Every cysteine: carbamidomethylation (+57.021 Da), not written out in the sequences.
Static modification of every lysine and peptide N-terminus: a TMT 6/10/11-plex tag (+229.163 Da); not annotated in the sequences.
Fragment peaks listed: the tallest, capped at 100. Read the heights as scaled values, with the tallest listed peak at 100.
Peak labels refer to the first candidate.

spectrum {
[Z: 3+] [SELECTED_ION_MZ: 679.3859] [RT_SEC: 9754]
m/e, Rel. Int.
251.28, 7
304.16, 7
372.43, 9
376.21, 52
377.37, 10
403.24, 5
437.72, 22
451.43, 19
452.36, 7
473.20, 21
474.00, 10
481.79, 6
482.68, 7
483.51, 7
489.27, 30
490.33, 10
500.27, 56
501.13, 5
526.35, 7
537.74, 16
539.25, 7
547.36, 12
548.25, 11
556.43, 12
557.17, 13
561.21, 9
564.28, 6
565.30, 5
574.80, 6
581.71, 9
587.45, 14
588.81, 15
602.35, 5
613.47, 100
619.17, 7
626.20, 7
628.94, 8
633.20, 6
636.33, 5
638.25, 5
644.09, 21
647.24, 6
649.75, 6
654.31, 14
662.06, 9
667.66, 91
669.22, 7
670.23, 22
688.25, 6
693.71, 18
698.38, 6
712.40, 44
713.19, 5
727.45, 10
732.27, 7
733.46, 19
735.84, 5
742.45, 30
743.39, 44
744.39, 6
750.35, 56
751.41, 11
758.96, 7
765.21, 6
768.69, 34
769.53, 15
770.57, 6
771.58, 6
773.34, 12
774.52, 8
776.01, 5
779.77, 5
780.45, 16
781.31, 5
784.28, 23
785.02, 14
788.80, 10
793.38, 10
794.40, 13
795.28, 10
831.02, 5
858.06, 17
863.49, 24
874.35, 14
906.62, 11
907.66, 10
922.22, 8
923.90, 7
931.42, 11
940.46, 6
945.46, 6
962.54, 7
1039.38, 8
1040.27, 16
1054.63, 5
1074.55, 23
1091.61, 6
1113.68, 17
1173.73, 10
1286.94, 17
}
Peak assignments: 304.16 is y2, 403.24 is y3, 500.27 is y4, 613.47 is y5, 750.35 is y6, 376.21 is y6++, 863.49 is y7, 962.54 is y8, 481.79 is y8++, 1091.61 is y9, 581.71 is y10++, 647.24 is y11++, 743.39 is b5, 874.35 is b6, 945.46 is b7, 1074.55 is b8, 1173.73 is b9, 587.45 is b9++, 644.09 is b10++, 712.40 is b11++, 768.69 is b12++, 931.42 is b15++, 733.46 is y6-NH3, 858.06 is b14-H2O++, 501.13 is y4 13C, 744.39 is b5 13C, 751.41 is y6 13C
Suggested sequence: TLAEVMAEVLHLPVER - 99%
Chemical formula: C88[13C]4H155N22[15N]O26S
Monoisotopic mass: 2035.1339 Da
Error: +1.0 ppm
Explained intensity: 42%
Protein match: Linear gramicidin synthase subunit C (PAPYR_1943, A0ABQ8UQE5)
Protein's organism: Paratrimastix pyriformis
Measured neutral mass: 2035.136 Da
Stretches of unproven order: T1-V5

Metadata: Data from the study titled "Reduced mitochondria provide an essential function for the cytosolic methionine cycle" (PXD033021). Sample from Paratrimastix pyriformis. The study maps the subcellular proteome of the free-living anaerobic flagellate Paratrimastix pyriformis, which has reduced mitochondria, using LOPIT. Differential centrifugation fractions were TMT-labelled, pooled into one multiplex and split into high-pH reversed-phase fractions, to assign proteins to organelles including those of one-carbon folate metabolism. The sample: material: cells; tmt channels: differential centrifugation subcellular fractions (LOPIT). Digest: trypsin. The fragmentation method was CID, and the measurements were made on Orbitrap Fusion. Expect fragment mass errors of up to 0.5 m/z.